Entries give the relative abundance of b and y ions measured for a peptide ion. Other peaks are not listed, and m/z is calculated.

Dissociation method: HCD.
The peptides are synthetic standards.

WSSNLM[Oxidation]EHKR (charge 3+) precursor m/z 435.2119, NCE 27
175.119|20(y1) 220.640|7(y3++) 274.119|4(b2) 303.214|10(y2) 358.679|6(y5++) 415.221|16(y6++)
440.273|15(y3) 472.243|19(y7++) 515.759|49(y8++) 559.275|100(y9++) 569.315|19(y4) 716.351|15(y5)
829.435|6(y6)

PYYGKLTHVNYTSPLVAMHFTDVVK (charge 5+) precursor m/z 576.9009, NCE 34
147.113|88(y1) 173.128|13(y3++) 246.181|40(y2) 261.123|100(b2) 345.250|27(y3) 382.871|6(y10+++)
391.873|33(b10+++) 412.221|3(b7++) 423.229|42(y7++) 424.187|19(b3) 446.228|8(b11+++) 452.916|75(y12+++)
460.277|11(y4) 479.910|10(b12+++) 480.751|18(b8++) 488.750|27(y8++) 524.268|51(y9++) 530.285|34(b9++)
541.272|6(b14+++) 561.324|29(y5) 573.802|99(y10++) 587.306|95(b10++) 609.303|11(b5) 630.344|42(y11++)
668.838|39(b11++) 678.871|82(y12++) 708.393|54(y6) 719.362|16(b12++) 720.370|5(y19+++) 722.387|24(y13++)
722.387|24(b6) 762.878|22(b13++) 823.435|6(b7) 845.452|43(y7) 960.494|7(b8) 976.492|23(y8)
1047.529|36(y9) 1059.562|7(b9) 1146.598|20(y10)

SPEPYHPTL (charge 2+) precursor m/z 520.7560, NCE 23
132.102|13(y1) 185.092|25(b2) 314.135|34(b3) 330.202|21(y3) 455.209|20(b8++) 477.240|40(y8++)
727.377|100(y6)

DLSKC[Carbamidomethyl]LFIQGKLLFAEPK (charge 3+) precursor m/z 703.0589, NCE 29
147.113|42(y1) 187.108|16(y3++) 229.118|44(b2) 244.166|100(y2) 316.150|5(b3) 373.208|5(y3)
432.718|9(b7++) 444.245|10(y4) 489.260|8(b8++) 501.803|8(y9++) 565.832|12(y10++) 591.314|16(y5)
604.276|6(b5) 622.374|9(y11++) 695.908|9(y12++) 704.398|22(y6) 717.360|18(b6) 817.482|31(y7)
832.466|41(y14++) 864.428|25(b7) 896.513|10(y15++) 932.505|23(b16++) 940.029|34(y16++) 977.512|19(b8)
1002.598|15(y9) 1105.571|12(b9) 1130.657|13(y10)

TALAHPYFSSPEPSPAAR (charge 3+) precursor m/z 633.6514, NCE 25
173.092|5(b2) 175.119|1(y1) 207.627|3(y4++) 246.156|1(y2) 251.143|1(y5++) 286.176|1(b3)
299.669|36(y6++) 317.193|1(y3) 357.213|1(b4) 364.190|1(y7++) 377.698|1(b7++) 412.717|44(y8++)
414.246|14(y4) 451.232|2(b8++) 456.233|6(y9++) 494.272|8(b5) 494.748|1(b9++) 499.749|1(y10++)
501.278|5(y5) 538.264|2(b10++) 573.283|1(y11++) 586.790|1(b11++) 591.325|1(b6) 598.331|100(y6)
651.312|3(b12++) 699.838|1(b13++) 703.341|1(y13++) 727.373|7(y7) 743.354|1(b14++) 754.388|3(b7)
771.870|1(y14++) 807.389|1(y15++) 824.426|22(y8) 863.931|3(y16++) 899.450|1(y17++) 901.457|6(b8)
911.458|2(y9) 988.489|7(b9) 998.490|1(y10) 1075.521|24(b10) 1145.559|1(y11) 1301.616|10(b12)
1405.675|1(y13) 1485.701|1(b14)

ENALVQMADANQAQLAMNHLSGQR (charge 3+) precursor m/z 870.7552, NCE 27
175.119|6(y1) 244.093|19(b2) 303.178|1(y2) 315.130|75(b3) 360.199|7(y3) 428.214|43(b4)
447.231|17(y4) 471.732|1(y8++) 507.251|3(y9++) 527.282|23(b5) 560.315|10(y5) 563.793|2(y10++)
627.822|3(y11++) 655.341|8(b6) 663.341|3(y12++) 697.374|11(y6) 727.370|6(y13++) 784.392|17(y14++)
786.381|6(b7) 811.417|18(y7) 819.910|31(y15++) 857.419|3(b8) 877.424|37(y16++) 912.942|76(y17++)
942.457|16(y8) 978.462|79(y18++) 1013.495|26(y9) 1025.975|8(b19++) 1042.492|100(y19++) 1043.483|58(b10)
1082.517|2(b20++) 1092.026|77(y20++) 1126.579|16(y10) 1148.568|20(y21++) 1154.544|2(b22++) 1157.526|2(b11)
1184.086|8(y22++) 1254.637|12(y11) 1325.674|14(y12) 1453.733|3(y13) 1567.776|4(y14) 1638.813|3(y15)

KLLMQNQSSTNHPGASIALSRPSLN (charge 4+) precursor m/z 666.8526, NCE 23
133.061|64(y1) 246.145|6(y2) 355.270|4(b3) 393.727|15(y7++) 428.739|13(b7++) 429.246|16(y8++)
430.230|20(y4) 472.255|10(b8++) 586.331|13(y5) 626.988|9(b18+++) 673.363|71(y6) 691.846|6(b12++)
745.727|64(b21+++) 786.447|44(y7) 804.402|11(b15++) 807.089|15(b23+++) 844.783|80(b24+++) 847.918|80(b16++)
857.484|28(y8) 861.450|8(y17++) 904.460|74(b17++) 904.966|70(y18++) 939.978|100(b18++)

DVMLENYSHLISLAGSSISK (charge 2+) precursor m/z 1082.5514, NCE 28
147.113|19(y1) 215.103|23(b2) 234.145|51(y2) 346.143|46(b3) 347.229|5(y3) 434.261|17(y4)
459.227|25(b4) 521.293|5(y5) 578.314|47(y6) 588.270|9(b5) 649.352|46(y7) 702.313|16(b6)
762.436|17(y8) 788.920|36(y15++) 849.468|100(y9) 853.441|23(y16++) 865.376|25(b7) 909.983|33(y17++)
962.552|58(y10) 975.504|62(y18++) 1025.038|20(y19++) 1075.636|39(y11) 1089.467|27(b9) 1202.551|44(b10)
1212.695|34(y12) 1299.727|50(y13) 1315.635|64(b11) 1402.667|9(b12) 1462.790|24(y14) 1515.751|7(b13)
1576.833|21(y15) 1586.788|21(b14) 1705.875|8(y16)

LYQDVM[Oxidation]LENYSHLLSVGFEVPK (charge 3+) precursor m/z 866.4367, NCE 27
147.113|17(y1) 244.166|100(y2) 277.155|54(b2) 343.234|16(y3) 405.213|18(b3) 520.240|26(b4)
613.351|10(y11++) 676.366|23(y6) 795.420|14(y14++) 859.941|14(y15++) 862.467|22(y8) 916.483|22(y16++)
975.551|21(y9) 989.983|32(b17++) 990.001|32(y17++) 1039.535|20(y18++) 1097.048|32(y19++) 1161.078|14(y20++)

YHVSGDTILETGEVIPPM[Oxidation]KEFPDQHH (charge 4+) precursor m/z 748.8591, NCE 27
156.077|5(y1) 293.136|3(y2) 301.130|5(b2) 421.194|3(y3) 437.209|5(b8++) 460.212|10(y11+++)
493.751|5(b9++) 558.272|4(b10++) 633.274|17(y5) 641.288|4(y10++) 659.278|10(b6) 689.814|100(y11++)
701.828|11(b13++) 746.356|34(y12++) 751.362|4(b14++) 760.326|24(b7) 795.890|18(y13++) 860.412|16(y14++)
873.410|59(b8) 888.922|45(y15++) 939.446|30(y16++) 986.494|19(b9) 1003.967|18(y17++) 1060.510|12(y18++)
1115.537|12(b10) 1378.621|4(y11)

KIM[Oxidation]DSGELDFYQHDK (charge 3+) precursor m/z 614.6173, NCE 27
147.113|10(y1) 242.186|4(b2) 262.140|19(y2) 345.664|14(y5++) 389.176|6(b7++) 389.222|5(b3)
399.199|23(y3) 419.198|56(y6++) 445.718|4(b8++) 476.712|28(y7++) 503.232|11(b9++) 504.249|6(b4)
527.257|24(y4) 533.254|33(y8++) 591.281|6(b5) 648.302|14(b6) 669.802|10(y11++) 690.321|65(y5)
727.315|7(y12++) 777.345|100(b7) 790.856|6(b13++) 800.833|25(y13++) 837.389|50(y6) 848.370|19(b14++)
857.375|28(y14++) 890.429|18(b8) 952.416|61(y7) 1005.456|54(b9) 1065.500|11(y8) 1152.524|16(b10)
1315.588|2(b11) 1443.646|4(b12)